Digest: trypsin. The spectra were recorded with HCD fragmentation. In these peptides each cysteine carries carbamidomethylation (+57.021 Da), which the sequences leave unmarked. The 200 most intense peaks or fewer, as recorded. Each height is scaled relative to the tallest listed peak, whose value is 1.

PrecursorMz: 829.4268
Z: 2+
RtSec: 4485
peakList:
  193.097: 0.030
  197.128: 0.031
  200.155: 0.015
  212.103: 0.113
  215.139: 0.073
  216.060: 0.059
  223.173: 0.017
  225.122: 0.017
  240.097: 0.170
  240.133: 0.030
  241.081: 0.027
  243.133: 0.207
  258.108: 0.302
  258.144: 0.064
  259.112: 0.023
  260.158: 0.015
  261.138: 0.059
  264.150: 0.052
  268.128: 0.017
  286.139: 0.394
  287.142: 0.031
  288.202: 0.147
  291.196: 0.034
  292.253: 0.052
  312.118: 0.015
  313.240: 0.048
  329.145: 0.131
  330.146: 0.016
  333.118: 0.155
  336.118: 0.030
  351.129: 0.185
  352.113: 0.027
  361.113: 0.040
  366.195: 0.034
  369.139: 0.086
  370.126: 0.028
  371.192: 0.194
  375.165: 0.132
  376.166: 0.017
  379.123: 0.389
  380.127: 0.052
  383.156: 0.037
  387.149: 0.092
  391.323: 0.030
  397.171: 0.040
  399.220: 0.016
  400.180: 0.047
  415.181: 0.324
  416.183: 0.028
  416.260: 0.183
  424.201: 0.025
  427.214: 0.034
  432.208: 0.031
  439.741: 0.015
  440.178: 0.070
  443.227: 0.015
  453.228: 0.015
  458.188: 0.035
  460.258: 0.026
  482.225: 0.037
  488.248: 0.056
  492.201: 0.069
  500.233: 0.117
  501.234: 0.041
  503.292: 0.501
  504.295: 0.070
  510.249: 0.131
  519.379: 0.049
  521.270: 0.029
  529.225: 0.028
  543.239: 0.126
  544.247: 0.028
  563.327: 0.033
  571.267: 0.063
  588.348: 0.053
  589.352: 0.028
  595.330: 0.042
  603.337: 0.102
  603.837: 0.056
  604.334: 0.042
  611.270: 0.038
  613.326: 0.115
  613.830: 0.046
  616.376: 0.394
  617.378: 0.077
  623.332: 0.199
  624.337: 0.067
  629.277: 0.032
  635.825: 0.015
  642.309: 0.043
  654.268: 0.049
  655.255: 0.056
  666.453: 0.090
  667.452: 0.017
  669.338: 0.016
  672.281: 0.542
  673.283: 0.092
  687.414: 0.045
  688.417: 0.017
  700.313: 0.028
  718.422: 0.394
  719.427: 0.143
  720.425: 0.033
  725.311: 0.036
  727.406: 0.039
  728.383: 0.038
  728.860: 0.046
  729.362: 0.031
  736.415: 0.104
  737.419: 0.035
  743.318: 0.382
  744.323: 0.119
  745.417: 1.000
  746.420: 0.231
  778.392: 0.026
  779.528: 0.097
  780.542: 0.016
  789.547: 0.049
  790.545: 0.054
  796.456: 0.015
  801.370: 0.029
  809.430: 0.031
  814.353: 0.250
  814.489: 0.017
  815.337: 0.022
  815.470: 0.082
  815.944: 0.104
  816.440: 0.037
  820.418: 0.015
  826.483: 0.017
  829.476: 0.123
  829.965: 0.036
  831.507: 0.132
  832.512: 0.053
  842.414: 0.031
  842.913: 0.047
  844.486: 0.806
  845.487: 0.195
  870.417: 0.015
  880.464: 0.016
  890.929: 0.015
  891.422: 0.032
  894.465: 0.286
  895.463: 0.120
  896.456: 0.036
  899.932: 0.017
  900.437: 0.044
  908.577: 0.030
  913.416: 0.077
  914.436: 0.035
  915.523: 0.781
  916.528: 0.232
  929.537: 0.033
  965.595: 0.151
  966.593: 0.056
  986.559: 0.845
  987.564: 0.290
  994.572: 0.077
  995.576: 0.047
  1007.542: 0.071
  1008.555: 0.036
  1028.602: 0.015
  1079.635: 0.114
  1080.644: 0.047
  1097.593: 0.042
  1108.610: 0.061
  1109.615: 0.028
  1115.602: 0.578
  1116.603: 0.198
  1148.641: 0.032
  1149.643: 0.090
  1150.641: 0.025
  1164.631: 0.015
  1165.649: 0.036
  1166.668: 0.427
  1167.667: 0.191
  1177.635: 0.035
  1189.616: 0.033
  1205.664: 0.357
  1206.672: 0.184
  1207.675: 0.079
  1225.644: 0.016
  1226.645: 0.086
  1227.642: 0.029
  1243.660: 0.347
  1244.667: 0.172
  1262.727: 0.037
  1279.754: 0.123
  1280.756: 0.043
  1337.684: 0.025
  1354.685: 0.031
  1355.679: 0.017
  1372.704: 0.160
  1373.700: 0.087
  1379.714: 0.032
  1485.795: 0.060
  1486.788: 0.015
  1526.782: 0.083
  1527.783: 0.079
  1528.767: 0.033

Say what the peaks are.
288.20: y2
416.26: y3
503.29: y4
616.38: y5
745.42: y6
844.49: y7
915.52: y8
986.56: y9
1115.60: y10
1243.66: y11
1372.70: y12
1485.80: y13
286.14: b2
415.18: b3
543.24: b4
672.28: b5
743.32: b6
814.35: b7
913.42: b8
727.41: y6-18
826.48: y7-18
1097.59: y10-18
1225.64: y11-18
613.33: y11-18^2+
1354.69: y12-18
268.13: b2-18
397.17: b3-18
654.27: b5-18
655.26: b5-17
725.31: b6-18
258.14: a2
820.42: prec-18^2+
215.14: int. IE-28
225.12: int. IE-18
240.10: int. EQ-18
243.13: int. IE
258.11: int. EQ
329.15: int. QEA
369.14: int. EQE-18
371.19: int. IEQ
387.15: int. EQE
400.18: int. QEAA
458.19: int. EQEA
500.23: int. IEQE
259.11: int. EQ isotope
287.14: b2 isotope
330.15: int. QEA isotope
416.18: b3 isotope
501.23: int. IEQE isotope
504.30: y4 isotope
544.25: b4 isotope
613.83: y11-18^2+ isotope
617.38: y5 isotope
673.28: b5 isotope
744.32: b6 isotope
746.42: y6 isotope
845.49: y7 isotope
916.53: y8 isotope
987.56: y9 isotope
1116.60: y10 isotope
1244.67: y11 isotope
1355.68: y12-18 isotope
1373.70: y12 isotope
1486.79: y13 isotope

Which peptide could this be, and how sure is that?
* [Carbamyl]-EIEQEAAVELSQLR [0.99]

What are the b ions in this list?
b2, b3, b4, b5, b6, b7 and b8.